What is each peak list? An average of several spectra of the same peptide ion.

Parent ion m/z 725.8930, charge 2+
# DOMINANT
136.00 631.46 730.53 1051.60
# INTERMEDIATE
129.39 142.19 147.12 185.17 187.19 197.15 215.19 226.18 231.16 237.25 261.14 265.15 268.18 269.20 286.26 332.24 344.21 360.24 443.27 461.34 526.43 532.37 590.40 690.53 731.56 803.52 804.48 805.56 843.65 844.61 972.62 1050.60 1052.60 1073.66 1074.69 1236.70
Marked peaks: 136.00 (imm(Y)); 147.12 (y1); 187.19 (a2); 197.15 (b2-18); 215.19 (b2); 261.14 (y2); 332.24 (y3); 360.24 (b3-18); 443.27 (y4-18); 461.34 (y4); 532.37 (y5); 590.40 (b5-18); 631.46 (y6); 730.53 (y7); 731.56 (y7 M+1); 843.65 (y8); 844.61 (y8 M+1); 972.62 (y9); 1073.66 (y10); 1074.69 (y10 M+1); 1236.70 (y11)
Rank 1: LTYTELVVAEANK
ID confidence: very strong, 99%
Mods: none
Monoisotopic mass: 1449.7715 Da
Matched intensity: 63%
Bonds covered: 11 of 12
Residues whose order the peaks leave open: L1-T2

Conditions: The specimen is from Zea mays. The fragmentation method was HCD. MS2 resolution: low (0.5 m/z tolerance).